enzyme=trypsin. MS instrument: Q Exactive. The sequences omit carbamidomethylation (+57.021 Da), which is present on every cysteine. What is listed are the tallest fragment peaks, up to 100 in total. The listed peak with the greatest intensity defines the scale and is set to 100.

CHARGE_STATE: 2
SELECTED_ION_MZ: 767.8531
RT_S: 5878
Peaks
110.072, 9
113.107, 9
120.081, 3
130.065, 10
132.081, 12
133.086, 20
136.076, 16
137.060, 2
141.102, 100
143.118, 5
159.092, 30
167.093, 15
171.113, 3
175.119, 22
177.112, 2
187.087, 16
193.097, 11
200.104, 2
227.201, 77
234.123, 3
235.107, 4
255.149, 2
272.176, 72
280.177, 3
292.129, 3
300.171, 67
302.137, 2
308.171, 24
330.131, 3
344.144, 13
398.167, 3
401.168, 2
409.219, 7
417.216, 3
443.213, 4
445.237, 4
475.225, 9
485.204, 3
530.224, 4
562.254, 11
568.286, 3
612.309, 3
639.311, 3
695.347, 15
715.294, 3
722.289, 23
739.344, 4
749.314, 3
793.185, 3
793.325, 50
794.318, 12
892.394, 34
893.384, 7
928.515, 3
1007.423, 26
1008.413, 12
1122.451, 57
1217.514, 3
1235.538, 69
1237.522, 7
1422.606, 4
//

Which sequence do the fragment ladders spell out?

With a charge of 2+, the precursor at m/z 767.8531 amounts to 1533.692 Da as a neutral molecule.

y series, read from the C-terminus, beginning at water plus a proton (19.018):
y1 175.119: +156.101 = R
y 475.225: +300.106 = perhaps H + Y, or N + W (order unknown)
y 562.254: +87.029 = S
y 722.289: +160.035 = C(+57.02)
y 793.325: +71.036 = A
y 892.394: +99.069 = V
y 1007.423: +115.029 = D
y 1122.451: +115.028 = D
y 1235.538: +113.087 = L/I
Whole peptide (MH+) minus the last y ion: 299.16 = perhaps L/I + W (order unknown)

What the steps support is [299.16]LDDVACS[300.106]R; they leave the rest open. Leu and Ile weigh the same, so both are written L.

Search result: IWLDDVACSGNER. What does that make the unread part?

IW weighs 299.163, for the gap of 299.16.
GNE weighs 300.107, for the gap of 300.106.
The peptide's calculated mass is 1533.688 Da.

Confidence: secure, 99%
Labelled peaks: 272.176 = a2; 1235.538 = y11; 300.171 = b2; 1122.451 = y10; 793.325 = y7; 892.394 = y8; 159.092 = immonium W; 1007.423 = y9; 722.289 = y6; 175.119 = y1; 344.144 = LDD internal; 562.254 = y5; 475.225 = y4; 143.118 = VA-CO internal; 530.224 = WLDD internal; 443.213 = LDDV internal; 330.131 = DDV internal; 1217.514 = y11-H2O; 171.113 = VA internal; 401.168 = DDVA internal